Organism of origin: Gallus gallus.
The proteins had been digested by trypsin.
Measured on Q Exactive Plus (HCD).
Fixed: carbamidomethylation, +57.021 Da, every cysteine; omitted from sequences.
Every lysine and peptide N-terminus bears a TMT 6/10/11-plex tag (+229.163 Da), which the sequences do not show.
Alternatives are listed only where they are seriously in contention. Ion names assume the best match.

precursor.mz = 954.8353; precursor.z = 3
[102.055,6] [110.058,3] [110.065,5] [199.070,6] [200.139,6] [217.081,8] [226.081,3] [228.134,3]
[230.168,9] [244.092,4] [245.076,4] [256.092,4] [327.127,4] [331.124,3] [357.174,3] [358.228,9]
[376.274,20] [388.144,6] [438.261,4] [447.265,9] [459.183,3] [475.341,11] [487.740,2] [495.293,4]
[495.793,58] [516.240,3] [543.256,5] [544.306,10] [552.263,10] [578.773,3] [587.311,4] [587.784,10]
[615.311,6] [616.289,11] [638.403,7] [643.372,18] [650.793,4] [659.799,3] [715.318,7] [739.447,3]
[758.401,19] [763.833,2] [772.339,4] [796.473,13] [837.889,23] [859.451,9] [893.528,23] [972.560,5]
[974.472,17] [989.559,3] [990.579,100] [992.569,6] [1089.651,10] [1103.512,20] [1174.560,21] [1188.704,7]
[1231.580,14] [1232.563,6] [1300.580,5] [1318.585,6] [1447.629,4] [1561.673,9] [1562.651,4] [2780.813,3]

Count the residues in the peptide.
Residues: 22.

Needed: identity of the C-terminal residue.
Lysine, written K.

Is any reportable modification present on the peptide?
No.

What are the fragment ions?
m/z 376.274: y1 +K
m/z 475.341: y2 +V
m/z 638.403: y3 +Y
m/z 739.447: y4 +T
m/z 796.473: y5 +G
m/z 893.528: y6 +P
m/z 447.265: y6²⁺
m/z 990.579: y7 +P
m/z 495.793: y7²⁺
m/z 1089.651: y8 +V
m/z 1188.704: y9 +V
m/z 358.228: b1 +Q
m/z 544.306: b2 +W
m/z 643.372: b3 +V
m/z 758.401: b4 +D
m/z 859.451: b5 +T
m/z 974.472: b6 +D
m/z 1103.512: b7 +E
m/z 1174.560: b8 +A
m/z 1231.580: b9 +G
m/z 1318.585: b10 +S
m/z 1447.629: b11 +E
m/z 1561.673: b12 +N
m/z 438.261: y6-H2O²⁺
m/z 972.560: y7-H2O
m/z 1300.580: b10-H2O
m/z 199.070: internal-DT-H2O
m/z 200.139: internal-NI-CO
m/z 217.081: internal-DT
m/z 226.081: internal-EN-H2O
m/z 228.134: internal-NI
m/z 244.092: internal-EN
m/z 245.076: internal-DE
m/z 331.124: internal-SEN
m/z 357.174: internal-ENI
m/z 388.144: internal-GSEN
m/z 516.240: internal-PPGTY
m/z 615.311: internal-PPGTYV
m/z 102.055: immonium E
m/z 230.168: cleaved tag

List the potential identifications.
QWVDTDEAGSENIVVPPGTYVK
ID confidence: high

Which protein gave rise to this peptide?
Replication factor A protein 2 (RPA2, A0A8V0YNM4), residues 104 to 125; it is shared, with other genes numbering 1.

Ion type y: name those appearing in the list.
y1, y2, y3, y4, y5, y6, y7, y8 and y9.